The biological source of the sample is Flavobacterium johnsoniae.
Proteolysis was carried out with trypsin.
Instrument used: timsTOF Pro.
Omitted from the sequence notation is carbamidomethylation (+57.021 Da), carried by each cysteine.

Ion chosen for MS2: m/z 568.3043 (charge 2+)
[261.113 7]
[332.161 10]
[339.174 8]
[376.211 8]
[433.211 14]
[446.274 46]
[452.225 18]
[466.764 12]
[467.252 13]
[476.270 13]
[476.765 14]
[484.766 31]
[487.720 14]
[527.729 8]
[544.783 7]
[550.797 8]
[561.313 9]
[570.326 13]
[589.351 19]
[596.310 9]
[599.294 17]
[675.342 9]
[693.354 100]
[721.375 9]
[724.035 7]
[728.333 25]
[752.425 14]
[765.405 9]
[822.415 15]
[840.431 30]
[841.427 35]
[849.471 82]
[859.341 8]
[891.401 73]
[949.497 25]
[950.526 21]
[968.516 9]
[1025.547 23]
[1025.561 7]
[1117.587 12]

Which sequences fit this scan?
GQTPYITIDK
Confidence: 0.99

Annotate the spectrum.
849.471 → y7
950.526 → y8
589.351 → y5
752.425 → y6
467.252 → y8-NH3^2
476.270 → y4
466.764 → y8-H2O^2
Another precursor seems to contribute: VM(ox)YEFYNR [z=2] - y3 452.225, y4 599.294, y5 728.333, y6 891.401